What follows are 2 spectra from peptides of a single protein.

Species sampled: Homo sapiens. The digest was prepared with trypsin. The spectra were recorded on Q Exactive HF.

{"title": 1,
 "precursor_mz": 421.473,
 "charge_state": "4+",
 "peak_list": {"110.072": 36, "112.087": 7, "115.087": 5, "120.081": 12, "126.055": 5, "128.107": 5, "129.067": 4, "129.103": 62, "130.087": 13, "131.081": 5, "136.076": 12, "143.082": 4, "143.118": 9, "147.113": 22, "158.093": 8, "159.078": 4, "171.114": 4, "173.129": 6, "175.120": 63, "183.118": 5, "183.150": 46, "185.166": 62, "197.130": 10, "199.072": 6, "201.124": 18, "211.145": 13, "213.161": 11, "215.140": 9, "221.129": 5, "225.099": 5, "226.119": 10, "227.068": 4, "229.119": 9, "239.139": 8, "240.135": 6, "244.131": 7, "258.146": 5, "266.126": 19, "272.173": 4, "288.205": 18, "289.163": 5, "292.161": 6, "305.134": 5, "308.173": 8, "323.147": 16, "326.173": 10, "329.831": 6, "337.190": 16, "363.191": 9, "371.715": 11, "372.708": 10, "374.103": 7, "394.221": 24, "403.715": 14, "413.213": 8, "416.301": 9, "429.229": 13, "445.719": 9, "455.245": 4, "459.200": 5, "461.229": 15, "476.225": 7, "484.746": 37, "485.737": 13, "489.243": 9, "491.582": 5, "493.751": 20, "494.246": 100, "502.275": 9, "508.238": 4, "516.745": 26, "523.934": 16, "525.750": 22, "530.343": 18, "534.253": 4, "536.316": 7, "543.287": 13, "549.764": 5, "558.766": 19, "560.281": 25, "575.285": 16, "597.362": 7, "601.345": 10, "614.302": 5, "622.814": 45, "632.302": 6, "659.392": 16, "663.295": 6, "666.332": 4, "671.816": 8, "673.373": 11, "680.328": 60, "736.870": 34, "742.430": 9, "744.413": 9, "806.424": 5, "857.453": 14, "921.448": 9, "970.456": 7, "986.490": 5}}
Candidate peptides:
  LPLDKEPAREC[Carbamidomethyl]AQR (very high)
Marked peaks:
* 494.246 = y8^2+
* 175.120 = y1
* 680.328 = y11^2+
* 183.150 = a2
* 622.814 = y10^2+
* 736.870 = y12^2+
* 558.766 = y9^2+
* 523.934 = y13^3+
* 323.147 = y5-H2O^2+
* 211.145 = b2
* 326.173 = internal PLD
* 445.719 = y7^2+
* 158.093 = y1-NH3
* 671.816 = y11-NH3^2+
* 112.087 = R-NH3 immonium
* 970.456 = y8-NH3
* 329.831 = y8^3+
* 663.295 = y5
* 549.764 = y9-H2O^2+
* 491.582 = y12^3+
* 614.302 = y10-NH3^2+
* 534.253 = y4

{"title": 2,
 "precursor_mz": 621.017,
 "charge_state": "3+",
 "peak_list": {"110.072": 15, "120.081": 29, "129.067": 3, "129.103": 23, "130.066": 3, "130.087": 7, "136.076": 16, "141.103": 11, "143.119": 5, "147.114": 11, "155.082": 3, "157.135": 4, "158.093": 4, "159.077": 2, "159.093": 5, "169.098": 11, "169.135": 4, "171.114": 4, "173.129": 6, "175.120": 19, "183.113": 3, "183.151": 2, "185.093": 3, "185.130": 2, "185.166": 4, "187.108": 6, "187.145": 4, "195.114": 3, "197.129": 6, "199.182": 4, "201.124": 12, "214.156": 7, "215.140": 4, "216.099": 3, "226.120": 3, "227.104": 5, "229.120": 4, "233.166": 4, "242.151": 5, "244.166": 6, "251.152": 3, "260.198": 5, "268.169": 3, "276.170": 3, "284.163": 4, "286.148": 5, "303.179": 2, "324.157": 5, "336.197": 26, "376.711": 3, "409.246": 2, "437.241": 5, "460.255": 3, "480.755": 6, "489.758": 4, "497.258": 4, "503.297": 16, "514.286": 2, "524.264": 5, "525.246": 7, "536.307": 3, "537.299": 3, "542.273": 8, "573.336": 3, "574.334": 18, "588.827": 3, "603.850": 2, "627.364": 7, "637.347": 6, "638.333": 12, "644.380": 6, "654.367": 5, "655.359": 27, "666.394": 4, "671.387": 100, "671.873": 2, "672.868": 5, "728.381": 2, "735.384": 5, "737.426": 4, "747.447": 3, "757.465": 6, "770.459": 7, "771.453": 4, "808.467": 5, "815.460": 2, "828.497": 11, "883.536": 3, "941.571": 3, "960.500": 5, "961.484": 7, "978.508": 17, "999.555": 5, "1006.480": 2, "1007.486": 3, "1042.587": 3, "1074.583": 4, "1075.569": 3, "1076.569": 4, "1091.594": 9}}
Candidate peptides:
  QYLHLPPEIVPASLQR (very high)
Marked peaks:
* 671.387 = y6
* 655.359 = b5
* 336.197 = y6^2+
* 175.120 = y1
* 574.334 = y5
* 978.508 = b8
* 136.076 = Y immonium
* 503.297 = y4
* 110.072 = H immonium
* 638.333 = b5-NH3
* 201.124 = internal SL
* 169.098 = internal PA
* 141.103 = internal PA-CO
* 1091.594 = b9
* 542.273 = b4
* 770.459 = y7
* 627.364 = a5
* 525.246 = b4-NH3
* 961.484 = b8-NH3
* 214.156 = internal LQ-CO
* 637.347 = b5-H2O
* 197.129 = internal VP
* 173.129 = internal SL-CO
* 480.755 = b8-H2O^2+
* 437.241 = internal LPPE
* 242.151 = internal LQ
* 960.500 = b8-H2O
* 735.384 = b6-NH3
* 524.264 = b4-H2O
* 654.367 = y6-NH3
* 227.104 = internal PE
* 324.157 = internal PPE
* 489.758 = b8^2+
* 169.135 = internal VP-CO
* 158.093 = y1-NH3
* 536.307 = internal PPEIV
* 251.152 = internal LH
* 376.711 = b6^2+
* 537.299 = b9-H2O^2+
* 195.114 = internal PP
* 183.113 = internal SL-H2O
* 883.536 = y8
* 268.169 = internal VPA
* 603.850 = y11^2+
* 303.179 = y2
* 159.077 = internal AS

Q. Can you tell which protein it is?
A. Plectin (PLEC, Q15149).